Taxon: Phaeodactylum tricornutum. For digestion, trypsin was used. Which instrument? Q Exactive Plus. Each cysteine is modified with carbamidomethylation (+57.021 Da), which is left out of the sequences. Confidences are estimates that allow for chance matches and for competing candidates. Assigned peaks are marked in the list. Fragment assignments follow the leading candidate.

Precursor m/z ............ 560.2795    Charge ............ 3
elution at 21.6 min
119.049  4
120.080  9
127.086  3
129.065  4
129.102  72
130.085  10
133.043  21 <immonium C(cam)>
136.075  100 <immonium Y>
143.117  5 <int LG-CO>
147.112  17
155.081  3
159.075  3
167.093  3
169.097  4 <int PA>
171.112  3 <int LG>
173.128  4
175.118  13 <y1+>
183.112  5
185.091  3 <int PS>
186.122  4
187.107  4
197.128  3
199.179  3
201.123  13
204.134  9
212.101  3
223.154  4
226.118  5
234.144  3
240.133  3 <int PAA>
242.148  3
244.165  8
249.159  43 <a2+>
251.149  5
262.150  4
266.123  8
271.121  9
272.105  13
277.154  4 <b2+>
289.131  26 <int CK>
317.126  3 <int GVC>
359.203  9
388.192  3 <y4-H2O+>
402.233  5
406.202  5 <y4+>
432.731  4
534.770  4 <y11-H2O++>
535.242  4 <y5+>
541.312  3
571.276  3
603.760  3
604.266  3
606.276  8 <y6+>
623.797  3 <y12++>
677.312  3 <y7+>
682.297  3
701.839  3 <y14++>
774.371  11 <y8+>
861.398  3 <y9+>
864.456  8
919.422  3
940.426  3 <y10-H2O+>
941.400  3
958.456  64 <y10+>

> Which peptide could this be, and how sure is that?
YLGVCKPSPAAESSGR
Assignment confidence: 99%

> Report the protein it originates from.
J domain-containing protein (PTTT1_LOCUS17908, A0A8J9T1E7), residues 25 to 40.

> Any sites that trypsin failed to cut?
No missed sites.

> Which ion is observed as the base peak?
m/z: 136.075 | Ion: immonium Y | Description: the immonium ion of tyrosine